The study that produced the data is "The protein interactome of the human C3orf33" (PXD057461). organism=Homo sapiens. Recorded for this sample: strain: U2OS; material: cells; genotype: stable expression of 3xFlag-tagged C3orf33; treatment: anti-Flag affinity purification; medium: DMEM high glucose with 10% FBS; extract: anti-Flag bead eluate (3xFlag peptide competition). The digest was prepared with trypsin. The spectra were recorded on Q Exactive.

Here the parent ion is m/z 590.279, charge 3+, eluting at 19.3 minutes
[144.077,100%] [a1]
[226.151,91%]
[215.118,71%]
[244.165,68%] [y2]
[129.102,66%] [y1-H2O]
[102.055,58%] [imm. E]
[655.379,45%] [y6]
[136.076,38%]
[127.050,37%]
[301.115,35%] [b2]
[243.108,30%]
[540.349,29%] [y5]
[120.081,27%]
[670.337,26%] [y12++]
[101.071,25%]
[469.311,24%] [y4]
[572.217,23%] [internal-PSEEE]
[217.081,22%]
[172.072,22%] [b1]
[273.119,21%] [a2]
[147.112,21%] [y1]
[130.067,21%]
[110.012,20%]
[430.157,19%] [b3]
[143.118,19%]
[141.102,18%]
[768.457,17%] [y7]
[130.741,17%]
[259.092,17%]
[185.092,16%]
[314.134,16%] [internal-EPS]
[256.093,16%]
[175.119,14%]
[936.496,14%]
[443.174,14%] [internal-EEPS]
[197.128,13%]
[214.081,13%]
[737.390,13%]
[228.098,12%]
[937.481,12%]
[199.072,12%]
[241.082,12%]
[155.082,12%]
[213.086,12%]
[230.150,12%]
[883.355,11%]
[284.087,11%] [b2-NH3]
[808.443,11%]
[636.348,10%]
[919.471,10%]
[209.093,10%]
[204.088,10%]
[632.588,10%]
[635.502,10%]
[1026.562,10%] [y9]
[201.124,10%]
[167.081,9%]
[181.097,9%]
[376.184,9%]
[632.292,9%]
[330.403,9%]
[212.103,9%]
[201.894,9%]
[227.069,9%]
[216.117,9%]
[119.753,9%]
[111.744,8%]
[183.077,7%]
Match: (+57.02)-NEEPSEEEIDAPKPK [likely, 75%]; or NE(+57.02)EPSEEEIDAPKPK [unlikely, 10%]; or another sequence or form [unlikely, 15%]
Too few site-determining ions to place the modification firmly.
From protein: Nucleolar RNA helicase 2 (DDX21, Q9NR30)
Protein's organism: Homo sapiens
Measured neutral mass: 1767.815 Da